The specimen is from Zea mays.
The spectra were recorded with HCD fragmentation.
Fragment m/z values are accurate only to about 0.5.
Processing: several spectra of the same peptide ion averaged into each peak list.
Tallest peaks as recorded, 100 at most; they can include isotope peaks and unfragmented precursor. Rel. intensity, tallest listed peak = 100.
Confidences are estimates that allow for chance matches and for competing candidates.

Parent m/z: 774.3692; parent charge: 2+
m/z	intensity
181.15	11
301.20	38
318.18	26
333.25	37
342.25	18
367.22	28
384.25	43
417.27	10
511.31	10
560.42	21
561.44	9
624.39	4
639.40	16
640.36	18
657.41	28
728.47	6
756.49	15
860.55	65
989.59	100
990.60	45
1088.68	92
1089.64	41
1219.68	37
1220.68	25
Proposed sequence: AADAMVEWNNLWK, 0.99
Calculated monoisotopic mass: 1546.7238 Da | Explained intensity: 72%
Peak annotations: [(301.20, "a4"), (333.25, "y2"), (560.42, "y4"), (561.44, "y4 isotope"), (657.41, "y5-NH3"), (860.55, "y6"), (989.59, "y7"), (990.60, "y7 isotope"), (1088.68, "y8"), (1089.64, "y8 isotope"), (1219.68, "y9"), (1220.68, "y9 isotope")]